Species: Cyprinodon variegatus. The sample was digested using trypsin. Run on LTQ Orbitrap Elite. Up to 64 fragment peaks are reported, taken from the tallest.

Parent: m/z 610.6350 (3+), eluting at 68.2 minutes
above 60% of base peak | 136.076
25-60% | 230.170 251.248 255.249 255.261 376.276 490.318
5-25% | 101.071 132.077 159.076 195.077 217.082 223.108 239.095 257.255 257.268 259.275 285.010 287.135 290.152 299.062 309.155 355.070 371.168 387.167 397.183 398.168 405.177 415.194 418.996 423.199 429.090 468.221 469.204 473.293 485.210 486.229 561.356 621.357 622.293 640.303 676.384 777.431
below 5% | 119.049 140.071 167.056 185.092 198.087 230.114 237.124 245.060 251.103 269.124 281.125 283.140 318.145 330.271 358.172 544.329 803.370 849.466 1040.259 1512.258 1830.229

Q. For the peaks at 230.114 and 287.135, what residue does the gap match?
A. Gap of 57.021 observed, consistent with residue mass 57.021 for glycine (G).

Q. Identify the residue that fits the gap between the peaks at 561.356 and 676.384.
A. The step is 115.028; aspartate (D) has residue mass 115.027 and matches it.

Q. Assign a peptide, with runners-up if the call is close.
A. QTGQAPGYSYTDANK(tmt)
How sure: firm
Runners-up: nothing close

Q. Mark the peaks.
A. 101.071 is a1, 136.076 is imm Y, 159.076 is int. TG, 217.082 is int. TD, 223.108 is int. YS-CO, 230.114 is b2, 230.170 is whole tag, 251.103 is int. YS, 269.124 is b3-H2O, 287.135 is b3, 318.145 is int. PGY, 358.172 is int. TGQA, 376.276 is y1, 397.183 is b4-H2O, 398.168 is b4-NH3, 405.177 is int. PGYS, 415.194 is b4, 468.221 is b5-H2O, 469.204 is b5-NH3, 473.293 is y2-NH3, 486.229 is b5, 490.318 is y2, 544.329 is y3-NH3, 561.356 is y3, 622.293 is b7-H2O, 640.303 is b7, 676.384 is y4, 777.431 is y5, 803.370 is b8